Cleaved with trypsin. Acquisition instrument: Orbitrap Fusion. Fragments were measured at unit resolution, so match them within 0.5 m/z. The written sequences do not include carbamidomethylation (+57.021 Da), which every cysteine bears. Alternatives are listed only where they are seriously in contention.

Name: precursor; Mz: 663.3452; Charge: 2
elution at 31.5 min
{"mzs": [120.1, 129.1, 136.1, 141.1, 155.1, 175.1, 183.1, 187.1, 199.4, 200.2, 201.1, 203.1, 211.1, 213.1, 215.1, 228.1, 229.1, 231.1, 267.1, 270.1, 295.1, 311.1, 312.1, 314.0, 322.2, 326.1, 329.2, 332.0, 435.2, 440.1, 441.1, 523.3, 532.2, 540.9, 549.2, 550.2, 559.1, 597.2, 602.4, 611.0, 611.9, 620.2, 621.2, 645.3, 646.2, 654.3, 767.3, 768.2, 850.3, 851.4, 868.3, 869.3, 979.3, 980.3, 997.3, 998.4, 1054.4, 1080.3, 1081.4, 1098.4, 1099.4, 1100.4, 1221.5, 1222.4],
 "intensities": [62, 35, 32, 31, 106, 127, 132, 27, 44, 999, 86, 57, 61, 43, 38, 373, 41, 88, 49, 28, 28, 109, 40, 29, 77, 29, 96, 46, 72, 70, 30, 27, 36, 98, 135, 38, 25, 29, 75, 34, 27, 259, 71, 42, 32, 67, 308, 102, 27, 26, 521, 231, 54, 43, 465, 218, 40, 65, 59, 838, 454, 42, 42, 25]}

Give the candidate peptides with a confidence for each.
NLTETFANLFR
P(correct): 99%

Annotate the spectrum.
y1 (175.1) | y2 (322.2) | y3 (435.2) | y4 (549.2) | y5 (620.2) | y6 (767.3) | y7 (868.3) | y8 (997.3) | y9 (1098.4) | b2 (228.1) | b3 (329.2) | b5 (559.1) | y4-NH3 (532.2) | y7-H2O (850.3) | y8-H2O (979.3) | y9-H2O (1080.3) | y9-H2O(2+) (540.9) | b2-NH3 (211.1) | b3-H2O (311.1) | b4-H2O (440.1) | a2 (200.2) | precursor-H2O(2+) (654.3) | immonium F (120.1) | y4 isotope (550.2) | y5 isotope (621.2) | y6 isotope (768.2) | y7 isotope (869.3) | y8 isotope (998.4) | y9 isotope (1099.4)